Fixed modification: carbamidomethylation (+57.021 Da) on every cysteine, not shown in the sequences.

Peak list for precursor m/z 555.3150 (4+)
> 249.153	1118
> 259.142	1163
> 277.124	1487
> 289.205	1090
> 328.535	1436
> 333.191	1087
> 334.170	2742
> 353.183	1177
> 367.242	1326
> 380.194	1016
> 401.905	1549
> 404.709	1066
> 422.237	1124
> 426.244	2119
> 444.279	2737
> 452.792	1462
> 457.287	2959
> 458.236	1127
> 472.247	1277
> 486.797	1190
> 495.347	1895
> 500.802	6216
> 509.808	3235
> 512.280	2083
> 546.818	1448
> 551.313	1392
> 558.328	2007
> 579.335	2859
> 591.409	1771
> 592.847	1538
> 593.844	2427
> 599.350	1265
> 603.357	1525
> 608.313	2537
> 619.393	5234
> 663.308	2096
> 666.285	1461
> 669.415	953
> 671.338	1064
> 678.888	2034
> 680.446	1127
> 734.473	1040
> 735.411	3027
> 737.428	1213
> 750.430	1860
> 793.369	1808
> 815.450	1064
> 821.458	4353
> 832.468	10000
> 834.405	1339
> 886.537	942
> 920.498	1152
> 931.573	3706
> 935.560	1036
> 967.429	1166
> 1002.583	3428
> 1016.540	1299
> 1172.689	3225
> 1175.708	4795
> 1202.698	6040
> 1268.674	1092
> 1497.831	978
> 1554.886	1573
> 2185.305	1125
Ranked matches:
1) RRPILPPTSPSPSPALAFWK (0.90)
Calculated monoisotopic mass: 2217.2422 Da
Precursor mass error: -5.1 ppm
Intensity explained: 38%
Neutral mass: 2217.231 Da
Stretches of unproven order: R1-P6, P7-T8, P12-S13, L16-F18, W19-K20
Ion assignments:
- y(2), 333.19
- b(6)++, 367.24
- b(8)-H2O++, 457.29
- b(9)-H2O++, 500.80
- b(9)++, 509.81
- b(10)++, 558.33
- b(11)-H2O++, 592.85
- b(5)-NH3, 619.39
- y(6), 735.41
- y(7)-NH3, 815.45
- y(7), 832.47
- b(8), 931.57
- y(9), 1016.54
- b(11), 1202.70
- b(15), 1554.89

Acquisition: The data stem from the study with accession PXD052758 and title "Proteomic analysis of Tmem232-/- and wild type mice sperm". Sample from Mus musculus. Experimental condition: material: sperm from caudal epididymis; time: 8 weeks old; multiplexed genotypes: Tmem232 knockout and wild type. Proteins were proteolysed with trypsin. For these measurements the instrument was timsTOF Pro. The software merged each recognised isotope cluster into one peak at charge 1.